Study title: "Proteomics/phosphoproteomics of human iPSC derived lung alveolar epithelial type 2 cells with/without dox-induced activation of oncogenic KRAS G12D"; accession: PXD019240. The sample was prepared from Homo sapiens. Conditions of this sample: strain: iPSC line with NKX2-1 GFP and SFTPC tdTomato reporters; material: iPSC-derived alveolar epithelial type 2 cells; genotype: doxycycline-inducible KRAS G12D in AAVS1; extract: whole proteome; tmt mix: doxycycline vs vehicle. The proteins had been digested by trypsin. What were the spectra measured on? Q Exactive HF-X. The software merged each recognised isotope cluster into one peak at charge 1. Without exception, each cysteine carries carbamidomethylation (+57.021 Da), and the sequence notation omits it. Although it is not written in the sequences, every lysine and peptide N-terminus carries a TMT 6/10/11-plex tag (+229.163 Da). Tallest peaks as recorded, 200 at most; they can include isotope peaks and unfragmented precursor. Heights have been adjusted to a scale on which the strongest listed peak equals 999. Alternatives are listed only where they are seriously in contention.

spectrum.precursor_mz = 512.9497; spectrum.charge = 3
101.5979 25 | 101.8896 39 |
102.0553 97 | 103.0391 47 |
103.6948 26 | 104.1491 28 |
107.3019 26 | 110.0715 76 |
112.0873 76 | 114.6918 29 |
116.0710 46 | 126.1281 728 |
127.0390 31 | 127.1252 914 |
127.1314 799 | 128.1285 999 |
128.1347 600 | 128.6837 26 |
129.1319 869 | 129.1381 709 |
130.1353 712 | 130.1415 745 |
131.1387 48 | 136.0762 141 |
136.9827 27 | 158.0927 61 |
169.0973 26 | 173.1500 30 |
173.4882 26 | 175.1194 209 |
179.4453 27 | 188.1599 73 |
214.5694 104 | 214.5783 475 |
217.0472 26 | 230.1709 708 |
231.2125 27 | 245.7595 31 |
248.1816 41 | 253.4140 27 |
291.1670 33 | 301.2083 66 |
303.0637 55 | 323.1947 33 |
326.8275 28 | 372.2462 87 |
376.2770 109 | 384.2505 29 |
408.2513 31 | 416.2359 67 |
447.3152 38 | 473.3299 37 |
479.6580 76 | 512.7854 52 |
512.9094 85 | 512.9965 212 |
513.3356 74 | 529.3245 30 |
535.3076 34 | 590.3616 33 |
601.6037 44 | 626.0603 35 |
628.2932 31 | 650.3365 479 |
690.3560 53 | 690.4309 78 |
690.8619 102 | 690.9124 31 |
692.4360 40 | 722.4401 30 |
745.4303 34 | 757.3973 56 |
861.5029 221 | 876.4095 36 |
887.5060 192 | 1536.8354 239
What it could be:
* AAYDIEVNTRR - 99%
Modifications: only the fixed ones; Elemental formula: C63[13C]4H110N19[15N]O21; Precursor error: +0.9 ppm; Matched intensity: 76%
Peak assignments:
  102.0553 immonium E
  112.0873 immonium R-NH3
  126.1281 reporter ion
  127.1252 reporter ion
  127.1314 reporter ion
  128.1285 reporter ion
  128.1347 reporter ion
  129.1319 reporter ion
  129.1381 reporter ion
  130.1353 reporter ion
  130.1415 reporter ion
  131.1387 reporter ion
  136.0762 immonium Y
  158.0927 y1-NH3
  175.1194 y1
  230.1709 intact tag
  301.2083 b1
  323.1947 y5²⁺
  372.2462 b2
  535.3076 b3
  650.3365 b4
  757.3973 y6-NH3
  887.5060 y7
  1536.8354 parent